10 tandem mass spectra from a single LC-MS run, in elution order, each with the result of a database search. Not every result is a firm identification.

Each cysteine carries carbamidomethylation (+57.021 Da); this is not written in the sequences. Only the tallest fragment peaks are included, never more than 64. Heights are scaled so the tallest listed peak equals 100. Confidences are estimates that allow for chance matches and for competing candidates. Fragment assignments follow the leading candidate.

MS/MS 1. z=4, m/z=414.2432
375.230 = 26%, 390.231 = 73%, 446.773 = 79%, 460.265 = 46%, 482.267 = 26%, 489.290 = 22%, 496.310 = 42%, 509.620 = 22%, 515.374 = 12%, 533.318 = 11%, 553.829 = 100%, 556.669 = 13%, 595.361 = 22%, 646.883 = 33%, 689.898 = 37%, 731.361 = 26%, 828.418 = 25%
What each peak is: {"y6²⁺": 390.231, "y7²⁺": 446.773, "y12³⁺": 460.265, "y8²⁺": 496.310, "y4": 533.318, "y9²⁺": 553.829, "y12²⁺": 689.898}
Proposed peptide: KFSGKDVIFVTTRR (prob. 0.90)
Modifications: none
Calculated mass: 1652.9362 Da
Precursor error: +4.5 ppm
Residues the ladder does not order: K1-F2, S3-K5, F9-V10, T11-R14

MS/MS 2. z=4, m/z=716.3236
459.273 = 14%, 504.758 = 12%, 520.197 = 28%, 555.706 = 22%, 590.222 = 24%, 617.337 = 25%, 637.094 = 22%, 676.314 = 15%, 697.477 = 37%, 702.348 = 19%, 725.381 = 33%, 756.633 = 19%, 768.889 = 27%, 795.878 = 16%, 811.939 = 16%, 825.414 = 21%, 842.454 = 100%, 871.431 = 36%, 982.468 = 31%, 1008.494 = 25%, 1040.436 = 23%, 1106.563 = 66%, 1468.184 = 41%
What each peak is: {"y4": 459.273, "b8²⁺": 520.197, "b9²⁺": 555.706, "b10-H2O²⁺": 590.222, "y6": 617.337, "y14²⁺": 725.381, "y15²⁺": 768.889, "y8-NH3": 825.414, "y8": 842.454, "y10": 1106.563}
Proposed peptide: (+42.01)-SDDEHHFEASESGASKTYPQSAGNIR (prob. 0.90)
Modifications: acetylation on the N-terminus
Calculated mass: 2861.2489 Da
Precursor error: +5.7 ppm
Residues the ladder does not order: S1-E8, S10-E11, G13-K16, T17-Y18, P19-Q20, S21-A22, G23-R26

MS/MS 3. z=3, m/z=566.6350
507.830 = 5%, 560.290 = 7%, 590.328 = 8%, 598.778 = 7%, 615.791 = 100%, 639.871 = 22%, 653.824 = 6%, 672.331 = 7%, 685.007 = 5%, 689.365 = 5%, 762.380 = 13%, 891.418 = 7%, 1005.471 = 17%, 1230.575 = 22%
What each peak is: {"y5": 590.328, "y11²⁺": 615.791, "y12²⁺": 672.331, "b13-NH3²⁺": 689.365, "y7": 762.380, "y8": 891.418, "y9": 1005.471, "y11": 1230.575}
Proposed peptide: IQLIPQNEGDASKER (prob. 0.90)
Modifications: none
Calculated mass: 1696.8744 Da
Precursor error: +5.2 ppm
Residues the ladder does not order: I1-L3, P5-Q6, G9-D10, A11-R15

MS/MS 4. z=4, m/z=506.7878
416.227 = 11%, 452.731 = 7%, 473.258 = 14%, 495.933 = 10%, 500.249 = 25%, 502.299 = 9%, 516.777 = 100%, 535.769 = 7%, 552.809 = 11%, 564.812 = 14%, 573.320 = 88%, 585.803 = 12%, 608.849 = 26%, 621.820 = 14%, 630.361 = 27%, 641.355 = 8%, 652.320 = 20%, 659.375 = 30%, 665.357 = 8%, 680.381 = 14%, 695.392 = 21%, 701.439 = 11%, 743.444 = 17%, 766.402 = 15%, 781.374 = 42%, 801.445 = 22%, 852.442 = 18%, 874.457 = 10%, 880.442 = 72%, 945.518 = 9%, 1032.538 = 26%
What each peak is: {"y8²⁺": 473.258, "b4": 502.299, "y9²⁺": 516.777, "y10-NH3²⁺": 564.812, "y10²⁺": 573.320, "b5": 665.357, "y12²⁺": 680.381, "y6": 701.439, "b6": 766.402, "y14-H2O²⁺": 801.445, "b15-H2O²⁺": 852.442, "y8": 945.518, "y9": 1032.538}
Proposed peptide: YKLPYTLLSDEGNKVRK (prob. 0.90)
Modifications: none
Calculated mass: 2023.1102 Da
Precursor error: +5.9 ppm
Residues the ladder does not order: Y1-P4, D10-E11, G12-K17

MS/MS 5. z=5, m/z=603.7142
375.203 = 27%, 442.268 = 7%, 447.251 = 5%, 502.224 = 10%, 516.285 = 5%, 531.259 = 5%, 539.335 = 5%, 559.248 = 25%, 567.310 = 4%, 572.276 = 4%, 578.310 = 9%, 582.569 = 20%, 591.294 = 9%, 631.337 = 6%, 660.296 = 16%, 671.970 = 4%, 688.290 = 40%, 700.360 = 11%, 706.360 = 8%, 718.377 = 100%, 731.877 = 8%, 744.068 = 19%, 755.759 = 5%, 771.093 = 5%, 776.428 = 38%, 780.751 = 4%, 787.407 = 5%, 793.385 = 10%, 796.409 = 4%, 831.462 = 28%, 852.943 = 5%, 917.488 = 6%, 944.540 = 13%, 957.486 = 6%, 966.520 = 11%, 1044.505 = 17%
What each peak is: {"KIEA internal": 442.268, "b4": 502.224, "y14³⁺": 531.259, "b5": 559.248, "y10²⁺": 591.294, "a6": 660.296, "b6": 688.290, "y13²⁺": 731.877, "y20³⁺": 744.068, "y21³⁺": 776.428, "y14²⁺": 796.409, "y15²⁺": 852.943, "b17²⁺": 917.488, "y8": 957.486, "y17²⁺": 966.520, "y9": 1044.505}
Proposed peptide: SREEGEPGQIVKIEAPIHSSNVM(+15.99)LYSK (prob. 0.90)
Modifications: oxidation on M23
Calculated mass: 3013.5179 Da
Precursor error: +5.5 ppm
Residues the ladder does not order: S1-E4, G8-I10, V11-K12, A15-I17, S20-K27

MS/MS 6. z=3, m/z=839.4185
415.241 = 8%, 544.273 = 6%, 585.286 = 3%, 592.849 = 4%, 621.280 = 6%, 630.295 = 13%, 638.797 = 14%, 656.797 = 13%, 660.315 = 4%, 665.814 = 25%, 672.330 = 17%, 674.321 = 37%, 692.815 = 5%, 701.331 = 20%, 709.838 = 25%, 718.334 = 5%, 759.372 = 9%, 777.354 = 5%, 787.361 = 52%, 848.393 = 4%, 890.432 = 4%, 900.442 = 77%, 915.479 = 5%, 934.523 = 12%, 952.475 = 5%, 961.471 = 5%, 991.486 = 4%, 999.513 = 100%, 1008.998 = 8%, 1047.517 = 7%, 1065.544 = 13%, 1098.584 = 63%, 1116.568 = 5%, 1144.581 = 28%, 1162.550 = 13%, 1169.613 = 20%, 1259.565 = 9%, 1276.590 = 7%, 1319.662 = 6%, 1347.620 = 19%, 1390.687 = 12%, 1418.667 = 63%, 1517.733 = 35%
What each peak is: {"y5": 544.273, "b11-NH3²⁺": 630.295, "b11²⁺": 638.797, "b12-NH3²⁺": 665.814, "y6": 672.330, "b12²⁺": 674.321, "b13-NH3²⁺": 701.331, "b13²⁺": 709.838, "b14²⁺": 759.372, "y7": 787.361, "y8": 900.442, "b8-NH3": 915.479, "y9": 999.513, "y18²⁺": 1008.998, "b9": 1047.517, "y19²⁺": 1065.544, "y10": 1098.584, "y21²⁺": 1144.581, "b10": 1162.550, "y11": 1169.613, "b11-NH3": 1259.565, "b11": 1276.590, "b12": 1347.620, "b13": 1418.667, "b14": 1517.733}
Proposed peptide: NNGTIIRYDDNAAVVIDQEGNPK (prob. 0.99)
Modifications: none
Calculated mass: 2515.2303 Da
Precursor error: +1.3 ppm
Residues the ladder does not order: G3-T4, I6-D9, E19-K23

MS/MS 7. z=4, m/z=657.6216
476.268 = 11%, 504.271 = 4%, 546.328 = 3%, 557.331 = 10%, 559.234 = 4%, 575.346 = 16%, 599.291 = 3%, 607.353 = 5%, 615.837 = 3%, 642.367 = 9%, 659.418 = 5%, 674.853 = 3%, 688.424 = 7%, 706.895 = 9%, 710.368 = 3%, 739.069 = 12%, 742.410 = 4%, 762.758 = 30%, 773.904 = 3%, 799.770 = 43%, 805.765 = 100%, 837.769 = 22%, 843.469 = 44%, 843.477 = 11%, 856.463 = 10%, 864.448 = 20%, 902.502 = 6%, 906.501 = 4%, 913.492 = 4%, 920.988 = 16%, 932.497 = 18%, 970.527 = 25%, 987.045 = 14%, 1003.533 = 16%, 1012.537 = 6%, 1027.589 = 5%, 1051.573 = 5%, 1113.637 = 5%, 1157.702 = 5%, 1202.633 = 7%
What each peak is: {"y4": 476.268, "y5-H2O": 557.331, "y5": 575.346, "y6": 688.424, "y20³⁺": 739.069, "y21³⁺": 762.758, "y14²⁺": 773.904, "y22³⁺": 805.765, "y23³⁺": 843.469, "y8": 932.497, "b18²⁺": 970.527, "y18²⁺": 987.045, "y9": 1003.533, "y19²⁺": 1051.573, "y11": 1202.633}
Proposed peptide: VLEALEGLKKKTDAQADEIVTVEK (prob. 0.99)
Modifications: none
Calculated mass: 2626.4429 Da
Precursor error: +5.5 ppm
Residues the ladder does not order: G7-K10, K11-D13, A14-Q15, D17-E18, T21-K24

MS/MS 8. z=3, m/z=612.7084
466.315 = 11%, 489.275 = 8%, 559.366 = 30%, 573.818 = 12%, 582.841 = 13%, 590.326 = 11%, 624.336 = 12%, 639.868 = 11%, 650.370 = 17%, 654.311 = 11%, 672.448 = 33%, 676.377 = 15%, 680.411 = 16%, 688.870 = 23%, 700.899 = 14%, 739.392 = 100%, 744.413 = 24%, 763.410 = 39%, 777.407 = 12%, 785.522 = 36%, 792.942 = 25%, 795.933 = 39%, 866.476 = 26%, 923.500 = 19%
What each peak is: {"b4": 466.315, "y5": 559.366, "b11²⁺": 582.841, "y6": 672.448, "b6": 680.411, "y7": 785.522, "b8": 866.476, "b9": 923.500}
Proposed peptide: RLPVVDADGKLIGILTR (prob. 0.90)
Modifications: none
Calculated mass: 1835.0993 Da
Precursor error: +2.2 ppm
Residues the ladder does not order: R1-V4, V5-D6, A7-D8, G13-R17

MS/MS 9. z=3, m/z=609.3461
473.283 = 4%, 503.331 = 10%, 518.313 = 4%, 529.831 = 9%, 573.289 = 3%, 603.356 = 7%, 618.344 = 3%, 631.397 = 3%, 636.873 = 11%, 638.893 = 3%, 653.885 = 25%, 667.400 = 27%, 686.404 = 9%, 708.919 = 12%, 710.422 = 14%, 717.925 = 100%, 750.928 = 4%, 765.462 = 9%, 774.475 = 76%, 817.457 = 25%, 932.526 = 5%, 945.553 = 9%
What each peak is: {"y4": 503.331, "y10²⁺": 638.893, "y11²⁺": 667.400, "y12-H2O²⁺": 708.919, "y12²⁺": 717.925, "y13-H2O²⁺": 765.462, "y13²⁺": 774.475, "b8": 932.526}
Proposed peptide: DYITGLRLYLDSLRK (prob. 0.90)
Modifications: none
Calculated mass: 1825.0098 Da
Precursor error: +3.7 ppm
Residues the ladder does not order: D1-Y2, L6-L8, Y9-D11, S12-K15

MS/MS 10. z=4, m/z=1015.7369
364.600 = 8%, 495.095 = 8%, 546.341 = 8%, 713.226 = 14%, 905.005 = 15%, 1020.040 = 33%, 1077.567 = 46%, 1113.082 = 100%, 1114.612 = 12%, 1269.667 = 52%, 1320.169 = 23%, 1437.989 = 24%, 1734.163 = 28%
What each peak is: {"y16²⁺": 905.005, "y18²⁺": 1020.040, "y19²⁺": 1077.567, "y20²⁺": 1113.082, "y23²⁺": 1269.667}
Proposed peptide: AEEGNTEAESEEFVAEIADTEGNVEEVVEAKPTRKPR (prob. 0.60)

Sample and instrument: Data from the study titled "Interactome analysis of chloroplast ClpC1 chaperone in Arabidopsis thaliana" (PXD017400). The biological material was derived from Arabidopsis thaliana. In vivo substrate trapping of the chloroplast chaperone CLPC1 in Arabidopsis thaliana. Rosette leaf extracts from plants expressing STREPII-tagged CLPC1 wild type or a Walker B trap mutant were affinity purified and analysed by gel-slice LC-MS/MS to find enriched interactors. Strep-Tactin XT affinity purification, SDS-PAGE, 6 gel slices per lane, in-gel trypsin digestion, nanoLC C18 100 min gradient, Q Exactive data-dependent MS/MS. Sample details: material: rosette leaf, StrepTactin affinity eluate. Proteolysis was carried out with trypsin. The instrument in this experiment was Q Exactive.